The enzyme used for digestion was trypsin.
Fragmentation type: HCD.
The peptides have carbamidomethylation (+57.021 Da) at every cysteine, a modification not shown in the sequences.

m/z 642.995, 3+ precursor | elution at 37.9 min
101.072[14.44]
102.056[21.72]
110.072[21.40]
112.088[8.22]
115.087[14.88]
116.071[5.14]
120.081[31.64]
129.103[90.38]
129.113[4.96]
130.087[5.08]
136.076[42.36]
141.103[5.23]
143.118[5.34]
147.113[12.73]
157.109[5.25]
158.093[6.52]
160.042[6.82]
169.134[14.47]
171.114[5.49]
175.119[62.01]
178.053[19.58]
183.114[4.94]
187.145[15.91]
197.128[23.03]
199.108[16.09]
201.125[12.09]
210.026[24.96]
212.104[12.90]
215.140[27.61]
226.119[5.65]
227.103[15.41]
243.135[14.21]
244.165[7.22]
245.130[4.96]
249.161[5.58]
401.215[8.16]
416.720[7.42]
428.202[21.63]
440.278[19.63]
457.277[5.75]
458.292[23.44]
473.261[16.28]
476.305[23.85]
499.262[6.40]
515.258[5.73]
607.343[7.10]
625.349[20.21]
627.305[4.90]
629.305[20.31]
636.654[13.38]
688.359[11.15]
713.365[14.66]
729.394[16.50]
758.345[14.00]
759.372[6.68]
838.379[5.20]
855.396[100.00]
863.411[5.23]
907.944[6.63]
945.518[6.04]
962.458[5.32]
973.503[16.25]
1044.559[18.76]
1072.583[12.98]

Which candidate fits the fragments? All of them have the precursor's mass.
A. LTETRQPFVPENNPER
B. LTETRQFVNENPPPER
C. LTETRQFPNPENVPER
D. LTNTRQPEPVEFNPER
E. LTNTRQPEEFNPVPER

A

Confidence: high
Assignments: Imm-Q = 101.072, Imm-E = 102.056, Imm-R-NH3 = 112.088, Imm-F = 120.081, Imm-R = 129.113, y1-H2O = 157.109, y1-NH3 = 158.093, y1 = 175.119, a2 = 187.145, b2-H2O = 197.128, b2 = 215.140, y3 = 401.215, y7^2 = 428.202, y4 = 515.258, y5 = 629.305, b6 = 729.394, y6 = 758.345, y7-NH3 = 838.379, y7 = 855.396, a8 = 945.518, b8 = 973.503, b9 = 1072.583